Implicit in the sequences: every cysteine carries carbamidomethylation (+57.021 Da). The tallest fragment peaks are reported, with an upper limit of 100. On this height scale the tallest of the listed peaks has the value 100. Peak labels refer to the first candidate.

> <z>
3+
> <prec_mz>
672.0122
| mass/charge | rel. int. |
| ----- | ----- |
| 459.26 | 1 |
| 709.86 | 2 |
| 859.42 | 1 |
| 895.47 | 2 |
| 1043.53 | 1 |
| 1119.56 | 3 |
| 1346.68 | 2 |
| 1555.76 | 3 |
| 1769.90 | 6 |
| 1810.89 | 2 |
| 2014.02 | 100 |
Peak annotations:
y9 1119.56
y12++ 709.86
y13 1555.76
y14 1769.90
b3 459.26
b7 895.47
b14 1810.89
parent 2014.02
Best match: MIK[+86.0368]HALDFIQHFNEGK (uncertain)
Measured neutral mass: 2013.015 Da

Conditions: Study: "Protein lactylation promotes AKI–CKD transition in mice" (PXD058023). The sample material stems from Mus musculus. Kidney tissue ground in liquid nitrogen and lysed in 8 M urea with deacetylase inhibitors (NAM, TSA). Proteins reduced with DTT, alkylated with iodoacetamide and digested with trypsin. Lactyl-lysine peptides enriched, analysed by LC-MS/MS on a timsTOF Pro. Proteolysis was carried out with trypsin. Instrument of acquisition: timsTOF Pro. Where isotope peaks gave a fragment's charge, it was converted to its singly charged m/z.